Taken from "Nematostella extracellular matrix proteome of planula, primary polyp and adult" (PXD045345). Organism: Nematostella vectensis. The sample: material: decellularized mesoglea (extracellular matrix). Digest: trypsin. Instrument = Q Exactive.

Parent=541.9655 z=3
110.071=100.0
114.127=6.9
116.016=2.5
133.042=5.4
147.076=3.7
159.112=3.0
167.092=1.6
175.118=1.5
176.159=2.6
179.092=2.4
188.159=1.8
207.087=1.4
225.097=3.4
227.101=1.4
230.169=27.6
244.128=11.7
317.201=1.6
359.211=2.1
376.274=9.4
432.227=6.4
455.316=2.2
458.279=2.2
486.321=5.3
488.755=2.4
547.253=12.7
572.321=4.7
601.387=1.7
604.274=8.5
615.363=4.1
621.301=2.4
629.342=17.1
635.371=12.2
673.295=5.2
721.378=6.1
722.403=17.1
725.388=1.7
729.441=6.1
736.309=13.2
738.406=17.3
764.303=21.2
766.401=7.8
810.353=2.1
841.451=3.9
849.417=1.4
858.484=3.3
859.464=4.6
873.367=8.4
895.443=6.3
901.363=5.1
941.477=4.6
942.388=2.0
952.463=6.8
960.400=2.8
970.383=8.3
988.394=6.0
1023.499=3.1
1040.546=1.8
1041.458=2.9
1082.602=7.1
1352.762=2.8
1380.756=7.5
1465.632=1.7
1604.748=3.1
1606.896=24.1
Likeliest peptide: (+229.16)-EVNGHEGAK(+229.16)PQ, probability 0.99
Theoretical neutral mass: 1622.8782 Da; Intensity explained: 51%; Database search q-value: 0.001; Source protein: Coronin (NEMVEDRAFT_v1g12130, A7SAI2); Taxon: Nematostella vectensis; Peptide ends: one end was not made by the enzyme; Order not fixed by the main ion series: none
Peak assignments:
110.071=100.0 [imm H]
114.127=6.9 [n/a]
116.016=2.5 [n/a]
133.042=5.4 [n/a]
147.076=3.7 [y1]
159.112=3.0 [n/a]
167.092=1.6 [n/a]
175.118=1.5 [n/a]
176.159=2.6 [n/a]
179.092=2.4 [n/a]
188.159=1.8 [n/a]
207.087=1.4 [n/a]
225.097=3.4 [n/a]
227.101=1.4 [y2-NH3]
230.169=27.6 [whole tag]
244.128=11.7 [y2]
317.201=1.6 [n/a]
359.211=2.1 [b1]
376.274=9.4 [n/a]
432.227=6.4 [n/a]
455.316=2.2 [n/a]
458.279=2.2 [b2]
486.321=5.3 [internal GAK(+229.16)]
488.755=2.4 [n/a]
547.253=12.7 [n/a]
572.321=4.7 [b3]
601.387=1.7 [y3]
604.274=8.5 [n/a]
615.363=4.1 [internal EGAK(+229.16)]
621.301=2.4 [n/a]
629.342=17.1 [b4]
635.371=12.2 [n/a]
673.295=5.2 [n/a]
721.378=6.1 [n/a]
722.403=17.1 [n/a]
725.388=1.7 [n/a]
729.441=6.1 [y5]
736.309=13.2 [n/a]
738.406=17.3 [a5]
764.303=21.2 [n/a]
766.401=7.8 [b5]
810.353=2.1 [n/a]
841.451=3.9 [y6-NH3]
849.417=1.4 [n/a]
858.484=3.3 [y6]
859.464=4.6 [n/a]
873.367=8.4 [n/a]
895.443=6.3 [b6]
901.363=5.1 [n/a]
941.477=4.6 [n/a]
942.388=2.0 [n/a]
952.463=6.8 [b7]
960.400=2.8 [n/a]
970.383=8.3 [n/a]
988.394=6.0 [n/a]
1023.499=3.1 [b8]
1040.546=1.8 [n/a]
1041.458=2.9 [n/a]
1082.602=7.1 [n/a]
1352.762=2.8 [a9]
1380.756=7.5 [b9]
1465.632=1.7 [n/a]
1604.748=3.1 [n/a]
1606.896=24.1 [n/a]